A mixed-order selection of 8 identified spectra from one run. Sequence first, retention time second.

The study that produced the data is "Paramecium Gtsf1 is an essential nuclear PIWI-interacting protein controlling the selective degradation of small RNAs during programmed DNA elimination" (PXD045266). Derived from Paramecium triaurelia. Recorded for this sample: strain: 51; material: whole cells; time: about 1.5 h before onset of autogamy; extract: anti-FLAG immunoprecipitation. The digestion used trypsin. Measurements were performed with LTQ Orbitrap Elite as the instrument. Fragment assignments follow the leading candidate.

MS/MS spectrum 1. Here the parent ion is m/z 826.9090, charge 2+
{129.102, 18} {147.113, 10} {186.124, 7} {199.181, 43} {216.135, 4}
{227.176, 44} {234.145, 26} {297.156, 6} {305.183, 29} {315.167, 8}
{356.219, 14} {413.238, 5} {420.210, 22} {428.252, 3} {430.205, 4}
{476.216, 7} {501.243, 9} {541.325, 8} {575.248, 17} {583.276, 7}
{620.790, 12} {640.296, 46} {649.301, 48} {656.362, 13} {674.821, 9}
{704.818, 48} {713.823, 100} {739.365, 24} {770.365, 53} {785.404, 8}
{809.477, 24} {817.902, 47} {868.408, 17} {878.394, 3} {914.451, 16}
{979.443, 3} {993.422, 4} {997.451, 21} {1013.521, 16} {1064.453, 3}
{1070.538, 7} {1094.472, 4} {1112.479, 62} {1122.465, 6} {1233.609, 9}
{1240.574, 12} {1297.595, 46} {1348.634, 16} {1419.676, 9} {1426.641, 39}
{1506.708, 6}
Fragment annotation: y1-H2O at 129.102 | y1 at 147.113 | internal-GK at 186.124 | a2 at 199.181 | y2-H2O at 216.135 | b2 at 227.176 | y2 at 234.145 | internal-EGK-H2O at 297.156 | y3 at 305.183 | internal-EGK at 315.167 | b3 at 356.219 | b4 at 413.238 | y4 at 420.210 | internal-LEGK at 428.252 | y5 at 583.276 | y11^2+ at 620.790 | y6 at 640.296 | y12^2+ at 649.301 | b6 at 656.362 | b12^2+ at 674.821 | y13-H2O^2+ at 704.818 | y13^2+ at 713.823 | y7 at 739.365 | y14^2+ at 770.365 | b7 at 785.404 | prec-H2O^2+ at 817.902 | y8 at 868.408 | b8 at 914.451 | y9-H2O at 979.443 | y9 at 997.451 | b9 at 1013.521 | b10 at 1070.538 | y10-H2O at 1094.472 | y10 at 1112.479 | b11 at 1233.609 | y11 at 1240.574 | y12 at 1297.595 | b12 at 1348.634 | b13 at 1419.676 | y13 at 1426.641 | b14 at 1506.708
Proposed sequence: LLEGKDEEVGYDASK
Probability correct: 0.90
Retention time: 46.0 min

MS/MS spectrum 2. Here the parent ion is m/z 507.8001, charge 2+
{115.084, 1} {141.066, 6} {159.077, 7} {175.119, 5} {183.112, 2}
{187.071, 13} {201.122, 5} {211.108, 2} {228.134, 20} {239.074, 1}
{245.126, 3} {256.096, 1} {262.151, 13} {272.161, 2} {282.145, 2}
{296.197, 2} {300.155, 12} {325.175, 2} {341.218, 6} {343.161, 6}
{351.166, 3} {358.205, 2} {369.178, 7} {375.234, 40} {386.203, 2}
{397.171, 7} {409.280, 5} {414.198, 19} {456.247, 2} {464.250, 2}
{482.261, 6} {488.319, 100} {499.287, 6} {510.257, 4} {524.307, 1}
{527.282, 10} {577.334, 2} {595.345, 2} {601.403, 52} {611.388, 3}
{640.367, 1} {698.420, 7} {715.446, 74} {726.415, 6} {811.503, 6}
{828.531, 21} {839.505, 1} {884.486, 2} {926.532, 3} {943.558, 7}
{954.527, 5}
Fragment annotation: a2 at 159.077 | y1 at 175.119 | internal-IS-H2O at 183.112 | b2 at 187.071 | internal-IS at 201.122 | internal-LN at 228.134 | y2-NH3 at 245.126 | y2 at 262.151 | a3 at 272.161 | b3-H2O at 282.145 | b3 at 300.155 | internal-LNI at 341.218 | internal-DLN at 343.161 | y3-NH3 at 358.205 | y3 at 375.234 | a4 at 386.203 | b4-NH3 at 397.171 | b4 at 414.198 | internal-DLNI at 456.247 | y4 at 488.319 | prec-NH3^2+ at 499.287 | b5-NH3 at 510.257 | b5 at 527.282 | y5 at 601.403 | b6 at 640.367 | y6-NH3 at 698.420 | y6 at 715.446 | y7-NH3 at 811.503 | y7 at 828.531 | y8-NH3 at 926.532 | y8 at 943.558
Proposed sequence: ADLNIIISR
Probability correct: 0.99
Retention time: 79.5 min

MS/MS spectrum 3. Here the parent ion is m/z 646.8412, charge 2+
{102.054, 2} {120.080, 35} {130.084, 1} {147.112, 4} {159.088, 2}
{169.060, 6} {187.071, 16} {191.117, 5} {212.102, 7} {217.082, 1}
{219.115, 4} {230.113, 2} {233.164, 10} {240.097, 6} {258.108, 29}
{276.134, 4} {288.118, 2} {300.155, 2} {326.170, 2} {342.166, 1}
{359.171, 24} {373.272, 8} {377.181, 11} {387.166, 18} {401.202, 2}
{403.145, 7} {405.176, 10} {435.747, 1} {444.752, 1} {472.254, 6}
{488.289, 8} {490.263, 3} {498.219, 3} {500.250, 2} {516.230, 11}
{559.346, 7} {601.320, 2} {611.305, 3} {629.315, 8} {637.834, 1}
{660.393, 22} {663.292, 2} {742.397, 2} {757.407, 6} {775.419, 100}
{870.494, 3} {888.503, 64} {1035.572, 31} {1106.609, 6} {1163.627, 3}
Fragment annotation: a1 at 102.054 | immonium F at 120.080 | y1 at 147.112 | b2-H2O at 169.060 | b2 at 187.071 | internal-DT at 217.082 | a3 at 230.113 | b3-H2O at 240.097 | b3 at 258.108 | internal-GAF at 276.134 | internal-DTA at 288.118 | internal-ADL at 300.155 | a4 at 377.181 | b4-H2O at 387.166 | internal-IDTA at 401.202 | internal-DTAD at 403.145 | b4 at 405.176 | y8-H2O^2+ at 435.747 | y8^2+ at 444.752 | b5-H2O at 500.250 | y5 at 559.346 | prec-H2O^2+ at 637.834 | y6 at 660.393 | y7-H2O at 757.407 | y7 at 775.419 | y8-H2O at 870.494 | y8 at 888.503 | y9 at 1035.572 | y10 at 1106.609 | y11 at 1163.627
Proposed sequence: EGAFIDTADLLK
Probability correct: 0.99
Retention time: 99.8 min

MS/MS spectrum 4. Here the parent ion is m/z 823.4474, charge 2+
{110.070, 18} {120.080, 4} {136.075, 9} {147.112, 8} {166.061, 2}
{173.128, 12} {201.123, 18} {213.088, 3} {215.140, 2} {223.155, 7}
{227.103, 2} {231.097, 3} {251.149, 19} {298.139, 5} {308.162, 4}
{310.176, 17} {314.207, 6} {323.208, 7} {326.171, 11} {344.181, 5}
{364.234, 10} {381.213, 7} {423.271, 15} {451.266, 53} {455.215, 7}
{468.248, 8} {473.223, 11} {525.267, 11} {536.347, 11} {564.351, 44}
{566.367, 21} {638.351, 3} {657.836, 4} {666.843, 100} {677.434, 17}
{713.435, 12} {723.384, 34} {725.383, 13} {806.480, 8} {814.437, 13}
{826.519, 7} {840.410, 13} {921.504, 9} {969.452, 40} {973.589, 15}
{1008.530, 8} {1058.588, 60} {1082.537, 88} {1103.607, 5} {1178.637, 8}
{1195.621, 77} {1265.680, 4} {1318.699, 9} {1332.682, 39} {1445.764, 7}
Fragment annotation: immonium H at 110.070 | immonium Y at 136.075 | y1 at 147.112 | a2 at 173.128 | b2 at 201.123 | internal-IH-CO at 223.155 | internal-IH at 251.149 | y2 at 310.176 | b3 at 314.207 | internal-IIH at 364.234 | y3 at 381.213 | a4 at 423.271 | b4 at 451.266 | y4 at 468.248 | y5 at 525.267 | b5 at 564.351 | y6 at 638.351 | y12-H2O^2+ at 657.836 | y12^2+ at 666.843 | b6 at 677.434 | y13^2+ at 723.384 | y7 at 725.383 | b7 at 806.480 | prec-H2O^2+ at 814.437 | y8 at 840.410 | b8 at 921.504 | y9 at 969.452 | b9 at 1008.530 | y10 at 1082.537 | b10-H2O at 1103.607 | b11 at 1178.637 | y11 at 1195.621 | b12 at 1265.680 | b13-H2O at 1318.699 | y12 at 1332.682 | y13 at 1445.764
Proposed sequence: SIIHLIEDSLGSAYK
Probability correct: 0.99
Retention time: 112.6 min

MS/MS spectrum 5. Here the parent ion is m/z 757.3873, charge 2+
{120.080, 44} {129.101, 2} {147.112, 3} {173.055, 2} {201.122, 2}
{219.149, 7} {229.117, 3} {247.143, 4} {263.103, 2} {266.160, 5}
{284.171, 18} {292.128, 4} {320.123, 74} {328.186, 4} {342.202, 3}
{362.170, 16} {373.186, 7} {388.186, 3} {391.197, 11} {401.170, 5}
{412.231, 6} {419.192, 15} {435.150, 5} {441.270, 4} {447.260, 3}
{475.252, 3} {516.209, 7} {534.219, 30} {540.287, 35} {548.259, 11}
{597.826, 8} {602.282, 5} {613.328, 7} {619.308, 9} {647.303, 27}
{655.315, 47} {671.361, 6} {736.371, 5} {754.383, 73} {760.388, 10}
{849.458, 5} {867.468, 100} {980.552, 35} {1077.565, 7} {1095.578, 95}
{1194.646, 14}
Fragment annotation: immonium F at 120.080 | y1-H2O at 129.101 | y1 at 147.112 | b2 at 173.055 | internal-DI-CO at 201.122 | internal-FV-CO at 219.149 | internal-DI at 229.117 | internal-FV at 247.143 | internal-DF at 263.103 | y2-H2O at 266.160 | y2 at 284.171 | a3 at 292.128 | b3 at 320.123 | internal-VDI at 328.186 | internal-DIL at 342.202 | internal-DFV at 362.170 | a4 at 391.197 | y3 at 412.231 | b4 at 419.192 | internal-VDIL at 441.270 | internal-FVDI at 475.252 | b5-H2O at 516.209 | b5 at 534.219 | y5 at 540.287 | y11^2+ at 597.826 | a6 at 619.308 | b6 at 647.303 | y6 at 655.315 | y12^2+ at 671.361 | y7-H2O at 736.371 | y7 at 754.383 | b7 at 760.388 | y8-H2O at 849.458 | y8 at 867.468 | y9 at 980.552 | y10-H2O at 1077.565 | y10 at 1095.578 | y11 at 1194.646
Proposed sequence: GDFVDILVDGAQHK
Probability correct: 0.99
Retention time: 92.8 min

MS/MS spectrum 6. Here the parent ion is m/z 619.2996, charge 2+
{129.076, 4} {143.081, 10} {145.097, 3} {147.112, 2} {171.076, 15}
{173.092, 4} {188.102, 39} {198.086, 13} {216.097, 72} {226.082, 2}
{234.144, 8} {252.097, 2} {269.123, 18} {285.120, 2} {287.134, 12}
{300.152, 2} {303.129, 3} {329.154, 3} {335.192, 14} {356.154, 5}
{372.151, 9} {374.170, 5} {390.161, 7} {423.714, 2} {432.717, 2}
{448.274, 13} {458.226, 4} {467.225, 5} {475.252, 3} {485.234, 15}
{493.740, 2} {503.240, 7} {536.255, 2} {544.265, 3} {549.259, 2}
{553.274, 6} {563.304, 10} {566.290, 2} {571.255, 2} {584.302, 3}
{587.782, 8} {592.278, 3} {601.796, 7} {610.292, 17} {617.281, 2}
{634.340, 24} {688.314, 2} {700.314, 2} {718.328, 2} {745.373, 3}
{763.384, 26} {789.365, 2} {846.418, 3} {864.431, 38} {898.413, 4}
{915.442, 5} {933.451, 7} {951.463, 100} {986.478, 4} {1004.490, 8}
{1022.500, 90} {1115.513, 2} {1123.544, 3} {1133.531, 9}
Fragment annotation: internal-TA-CO at 145.097 | y1 at 147.112 | internal-TA at 173.092 | a2 at 188.102 | b2-H2O at 198.086 | b2 at 216.097 | y2 at 234.144 | b3-H2O at 269.123 | b3 at 287.134 | internal-ADL at 300.152 | y3 at 335.192 | b4-H2O at 356.154 | b4 at 374.170 | y8-H2O^2+ at 423.714 | y8^2+ at 432.717 | y4 at 448.274 | y9-H2O^2+ at 467.225 | y10-NH3^2+ at 503.240 | y11-H2O^2+ at 553.274 | y5 at 563.304 | prec-H2O^2+ at 610.292 | y6 at 634.340 | y7-H2O at 745.373 | y7 at 763.384 | y8-H2O at 846.418 | y8 at 864.431 | y9-H2O at 933.451 | y9 at 951.463 | y10-H2O at 1004.490 | y10 at 1022.500 | y11 at 1123.544
Proposed sequence: NTASTEADLTSK
Probability correct: 0.99
Retention time: 36.0 min

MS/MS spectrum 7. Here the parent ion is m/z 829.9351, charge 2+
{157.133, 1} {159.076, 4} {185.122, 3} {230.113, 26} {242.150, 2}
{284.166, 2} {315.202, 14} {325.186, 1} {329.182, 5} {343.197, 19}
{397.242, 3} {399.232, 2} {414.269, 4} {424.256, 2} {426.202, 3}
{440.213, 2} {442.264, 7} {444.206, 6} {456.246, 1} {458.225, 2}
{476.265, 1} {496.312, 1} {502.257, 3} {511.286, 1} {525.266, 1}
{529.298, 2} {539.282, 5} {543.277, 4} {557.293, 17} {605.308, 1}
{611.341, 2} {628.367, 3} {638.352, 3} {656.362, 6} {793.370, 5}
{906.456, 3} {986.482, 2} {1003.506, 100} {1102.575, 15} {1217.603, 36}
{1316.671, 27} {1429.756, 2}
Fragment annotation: b2 at 159.076 | b3 at 230.113 | internal-GAI at 242.150 | a4 at 315.202 | b4-H2O at 325.186 | b4 at 343.197 | a5 at 414.269 | b5-H2O at 424.256 | b5 at 442.264 | y4 at 476.265 | y9^2+ at 502.257 | a6 at 529.298 | b6-H2O at 539.282 | y10-NH3^2+ at 543.277 | b6 at 557.293 | y5 at 605.308 | a7 at 628.367 | b7-H2O at 638.352 | b7 at 656.362 | y7 at 793.370 | y8 at 906.456 | y9-NH3 at 986.482 | y9 at 1003.506 | y10 at 1102.575 | y11 at 1217.603 | y12 at 1316.671 | y13 at 1429.756
Proposed sequence: TGAIVDVPIGMEMLGR
Probability correct: 0.99
Retention time: 112.9 min

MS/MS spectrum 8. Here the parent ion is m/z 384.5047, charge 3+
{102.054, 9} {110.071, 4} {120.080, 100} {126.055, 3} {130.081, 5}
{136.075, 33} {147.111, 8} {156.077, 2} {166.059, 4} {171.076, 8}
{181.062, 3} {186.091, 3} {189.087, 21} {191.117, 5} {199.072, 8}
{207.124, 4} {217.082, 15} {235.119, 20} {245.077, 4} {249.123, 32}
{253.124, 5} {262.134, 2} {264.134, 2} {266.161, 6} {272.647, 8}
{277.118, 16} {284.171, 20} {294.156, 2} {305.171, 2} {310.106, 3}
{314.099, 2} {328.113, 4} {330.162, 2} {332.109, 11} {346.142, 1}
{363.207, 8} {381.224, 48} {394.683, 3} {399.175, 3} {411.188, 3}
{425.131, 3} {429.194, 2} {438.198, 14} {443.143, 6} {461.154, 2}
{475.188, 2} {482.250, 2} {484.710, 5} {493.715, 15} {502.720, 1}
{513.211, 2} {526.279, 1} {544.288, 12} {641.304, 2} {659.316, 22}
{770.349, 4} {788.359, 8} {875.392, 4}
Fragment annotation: immonium E at 102.054 | immonium H at 110.071 | immonium F at 120.080 | immonium Y at 136.075 | y1 at 147.111 | internal-ES-CO at 189.087 | y3^2+ at 191.117 | internal-ES-H2O at 199.072 | internal-PH-CO at 207.124 | internal-ES at 217.082 | internal-PH at 235.119 | internal-ED at 245.077 | a2 at 249.123 | y4-NH3^2+ at 264.134 | y2-H2O at 266.161 | y4^2+ at 272.647 | b2 at 277.118 | y2 at 284.171 | internal-SED-H2O at 314.099 | y5^2+ at 330.162 | internal-SED at 332.109 | b3-H2O at 346.142 | y3 at 381.224 | y6^2+ at 394.683 | y7-H2O^2+ at 429.194 | y7^2+ at 438.198 | internal-ESED at 461.154 | b4-H2O at 475.188 | y8-H2O^2+ at 493.715 | y8^2+ at 502.720 | internal-DYPH at 513.211 | y4-H2O at 526.279 | y4 at 544.288 | y5-H2O at 641.304 | y5 at 659.316 | y6-H2O at 770.349 | y6 at 788.359 | y7 at 875.392
Proposed sequence: FESEDYPHK
Probability correct: 0.99
Retention time: 35.4 min